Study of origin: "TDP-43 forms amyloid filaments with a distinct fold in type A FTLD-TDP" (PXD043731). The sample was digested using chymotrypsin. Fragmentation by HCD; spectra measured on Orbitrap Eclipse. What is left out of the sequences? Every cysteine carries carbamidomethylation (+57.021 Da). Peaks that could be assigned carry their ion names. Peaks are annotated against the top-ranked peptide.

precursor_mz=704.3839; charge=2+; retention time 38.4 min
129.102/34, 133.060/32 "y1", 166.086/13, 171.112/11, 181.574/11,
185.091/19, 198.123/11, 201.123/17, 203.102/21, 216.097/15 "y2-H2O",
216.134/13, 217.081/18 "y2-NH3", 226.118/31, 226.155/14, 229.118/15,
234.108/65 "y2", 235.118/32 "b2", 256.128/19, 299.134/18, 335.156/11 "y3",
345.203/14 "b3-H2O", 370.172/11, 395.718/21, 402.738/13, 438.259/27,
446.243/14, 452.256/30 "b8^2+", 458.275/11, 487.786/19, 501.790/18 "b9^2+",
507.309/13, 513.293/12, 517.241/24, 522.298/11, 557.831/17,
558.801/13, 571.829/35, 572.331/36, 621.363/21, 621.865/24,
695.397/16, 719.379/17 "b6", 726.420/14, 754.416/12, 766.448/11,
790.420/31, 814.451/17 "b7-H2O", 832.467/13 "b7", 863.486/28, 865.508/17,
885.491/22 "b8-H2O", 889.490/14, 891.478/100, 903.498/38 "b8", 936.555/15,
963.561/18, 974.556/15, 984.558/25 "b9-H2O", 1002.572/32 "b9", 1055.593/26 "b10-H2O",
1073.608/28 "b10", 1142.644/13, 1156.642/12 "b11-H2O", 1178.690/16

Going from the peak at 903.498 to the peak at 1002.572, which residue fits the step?
Between the peaks lies a gap of 99.074, matching valine (V), for which the residue mass is 99.068.

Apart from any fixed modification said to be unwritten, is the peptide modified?
No reportable modification.

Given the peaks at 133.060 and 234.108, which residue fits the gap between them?
The residue mass of threonine (T) is 101.048, which matches the gap of 101.048.

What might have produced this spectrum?
1. HPKENIIAVATTN - 99%

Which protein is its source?
Serine/threonine-protein phosphatase 2A 55 kDa regulatory subunit B alpha isoform (PPP2R2A, P63151), residues 425 to 437.

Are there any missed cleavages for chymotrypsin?
There are none.

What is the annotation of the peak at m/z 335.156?
The peak at m/z 335.156 belongs to y3, i.e. the last 3 residues (TTN), charge 1+.

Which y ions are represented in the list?
y1, y2 and y3.